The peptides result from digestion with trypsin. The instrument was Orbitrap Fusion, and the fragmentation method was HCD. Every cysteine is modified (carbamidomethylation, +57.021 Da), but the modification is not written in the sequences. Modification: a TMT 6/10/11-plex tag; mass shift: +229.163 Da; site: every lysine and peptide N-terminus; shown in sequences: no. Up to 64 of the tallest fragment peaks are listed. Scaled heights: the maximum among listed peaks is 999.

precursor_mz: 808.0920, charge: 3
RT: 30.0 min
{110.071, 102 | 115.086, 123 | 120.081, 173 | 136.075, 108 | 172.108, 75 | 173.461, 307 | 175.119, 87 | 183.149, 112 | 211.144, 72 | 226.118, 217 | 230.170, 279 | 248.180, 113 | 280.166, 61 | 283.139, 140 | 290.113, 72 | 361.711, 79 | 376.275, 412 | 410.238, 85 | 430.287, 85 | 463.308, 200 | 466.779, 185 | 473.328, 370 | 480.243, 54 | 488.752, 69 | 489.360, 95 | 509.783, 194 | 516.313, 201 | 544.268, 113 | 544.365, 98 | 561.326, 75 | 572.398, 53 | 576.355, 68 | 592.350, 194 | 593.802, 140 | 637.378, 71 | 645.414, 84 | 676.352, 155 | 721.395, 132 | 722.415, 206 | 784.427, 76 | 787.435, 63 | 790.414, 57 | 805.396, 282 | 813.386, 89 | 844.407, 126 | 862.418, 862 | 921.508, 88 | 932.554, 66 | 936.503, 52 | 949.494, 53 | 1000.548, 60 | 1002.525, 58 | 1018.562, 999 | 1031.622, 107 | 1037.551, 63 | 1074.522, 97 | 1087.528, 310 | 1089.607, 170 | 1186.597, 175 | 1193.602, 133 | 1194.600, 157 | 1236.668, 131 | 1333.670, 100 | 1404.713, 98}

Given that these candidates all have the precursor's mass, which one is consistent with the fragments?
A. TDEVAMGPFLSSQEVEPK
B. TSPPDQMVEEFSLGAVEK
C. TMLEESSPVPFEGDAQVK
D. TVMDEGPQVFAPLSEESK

Result: D, TVMDEGPQVFAPLSEESK.

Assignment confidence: confident, 99%
Peak identities:
376.28 y1
463.31 y2
592.35 y3
721.40 y4
921.51 y6
1018.56 y7
509.78 y7^2+
1089.61 y8
1236.67 y9
430.29 b2
561.33 b3
676.35 b4
805.40 b5
862.42 b6
1087.53 b8
1186.60 b9
1333.67 b10
1404.71 b11
790.41 y5-18
1000.55 y7-18
844.41 b6-18
183.15 internal-PL-28
211.14 internal-PL
226.12 internal-PQ
283.14 internal-GPQ
120.08 imm(F)
230.17 intact tag